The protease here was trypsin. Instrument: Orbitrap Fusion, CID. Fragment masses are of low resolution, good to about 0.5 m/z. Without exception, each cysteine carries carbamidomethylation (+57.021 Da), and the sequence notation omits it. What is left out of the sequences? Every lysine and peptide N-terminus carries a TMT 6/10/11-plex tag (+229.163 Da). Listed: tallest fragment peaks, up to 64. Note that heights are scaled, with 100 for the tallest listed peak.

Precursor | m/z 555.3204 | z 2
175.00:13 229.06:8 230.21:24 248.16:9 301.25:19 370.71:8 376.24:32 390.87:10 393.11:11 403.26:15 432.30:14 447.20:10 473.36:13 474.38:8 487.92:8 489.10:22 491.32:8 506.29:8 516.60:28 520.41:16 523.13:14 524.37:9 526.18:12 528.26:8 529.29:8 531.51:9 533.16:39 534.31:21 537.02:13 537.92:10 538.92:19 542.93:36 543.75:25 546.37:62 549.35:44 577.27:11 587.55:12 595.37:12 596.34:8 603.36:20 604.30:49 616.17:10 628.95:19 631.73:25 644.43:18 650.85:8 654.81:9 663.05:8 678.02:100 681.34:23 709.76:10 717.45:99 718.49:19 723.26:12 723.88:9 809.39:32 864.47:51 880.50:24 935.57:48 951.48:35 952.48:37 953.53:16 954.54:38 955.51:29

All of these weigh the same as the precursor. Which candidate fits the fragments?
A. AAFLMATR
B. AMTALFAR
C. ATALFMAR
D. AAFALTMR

AMTALFAR, labeled B. Ion matches (b and y): 4 for A, 13 for B, 7 for C and 5 for D.

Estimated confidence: 99%
What each peak is: y1 175.00; y2-NH3 229.06; b1 301.25; y3 393.11; b2 432.30; y4 506.29; b3 533.16; precursor-H2O²⁺ 546.37; y5 577.27; b4 604.30; b5 717.45; b5+i 718.49; y7 809.39; b6 864.47; b7 935.57